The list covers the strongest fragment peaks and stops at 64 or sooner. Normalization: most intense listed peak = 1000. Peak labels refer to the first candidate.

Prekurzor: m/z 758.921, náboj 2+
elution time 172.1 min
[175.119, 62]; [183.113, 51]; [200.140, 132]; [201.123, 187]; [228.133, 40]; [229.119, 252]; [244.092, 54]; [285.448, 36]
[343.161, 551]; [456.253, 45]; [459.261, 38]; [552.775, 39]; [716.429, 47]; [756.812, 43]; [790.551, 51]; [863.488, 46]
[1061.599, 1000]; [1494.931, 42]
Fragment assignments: 175.119 y1 +R, 716.429 y6, 863.488 y7 +F, 1061.599 y9 +PT, 229.119 b2 +VE, 343.161 b3 +N, 201.123 a2, 200.140 NL-CO internal, 228.133 NL internal, 244.092 EN internal, 459.261 LPTF internal
Best hit: VENLPTFLVELSR 0.99
Modifications: none
Formula: C69H113N17O21
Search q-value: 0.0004
Protein match: Importin subunit beta-1 (KPNB1, Q14974)
Observed mass: 1515.827 Da
Termini: one end was not made by the enzyme
Residues the ladder does not order: V1-E2, P5-T6, L8-S12

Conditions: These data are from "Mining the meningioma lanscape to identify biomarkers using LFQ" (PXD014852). Source organism: Homo sapiens. Conditions of this sample: material: brain tumor tissue; clinical group: meningioma. The protease here was trypsin. Tandem mass spectra were obtained on Q Exactive by means of HCD fragmentation.